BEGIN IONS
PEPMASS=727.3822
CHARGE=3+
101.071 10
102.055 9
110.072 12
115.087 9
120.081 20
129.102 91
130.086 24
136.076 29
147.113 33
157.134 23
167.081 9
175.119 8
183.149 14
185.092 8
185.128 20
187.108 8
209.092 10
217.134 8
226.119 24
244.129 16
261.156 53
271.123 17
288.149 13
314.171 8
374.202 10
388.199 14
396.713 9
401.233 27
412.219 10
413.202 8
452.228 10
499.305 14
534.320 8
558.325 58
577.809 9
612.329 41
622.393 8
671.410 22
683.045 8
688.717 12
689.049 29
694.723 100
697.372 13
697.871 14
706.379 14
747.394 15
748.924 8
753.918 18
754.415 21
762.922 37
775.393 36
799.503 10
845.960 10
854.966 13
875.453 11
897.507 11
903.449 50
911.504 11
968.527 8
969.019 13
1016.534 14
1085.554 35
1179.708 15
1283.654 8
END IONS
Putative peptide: MRIPNYQLS[Phospho]PTKLPSINK
Confidence: 0.98
Not ruled out: nothing close
PTMs: phosphorylation on S9; Precursor mass error: +1.1 ppm; From protein: Nibrin (NBN, O60934); Protein's organism: Homo sapiens; Precursor neutral mass: 2179.125 Da; Order not shown by the fragments: M1-R2, P4-N5, P10-T11, P14-I16
Annotation:
ion	m/z
Q immonium	101.071
y1-H2O	129.102
y1-NH3	130.086
Y immonium	136.076
y1	147.113
internal PS-H2O	167.081
internal PS	185.092
y2-NH3	244.129
y2	261.156
b2-NH3	271.123
b2	288.149
b6++	388.199
b3	401.233
internal PSIN	412.219
b7++	452.228
y9++	499.305
y5	558.325
b5	612.329
y6	671.410
p-H3PO4+++	694.723
b12-H3PO4++	706.379
a6	747.394
b13-H3PO4++	762.922
b6	775.393
y7	799.503
b15-H3PO4++	854.966
a7	875.453
b7	903.449
b16-H3PO4++	911.504
b17-H3PO4++	968.527
b17-H3PO4++ isotope	969.019
b8	1016.534
b9-H3PO4	1085.554
y11-H3PO4	1179.708
b11-H3PO4	1283.654

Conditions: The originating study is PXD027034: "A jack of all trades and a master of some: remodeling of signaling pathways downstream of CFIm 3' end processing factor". The sample was taken from Homo sapiens. Conditions of this sample: material: cultured cells (cell line). Tandem mass spectra were obtained on Q Exactive HF.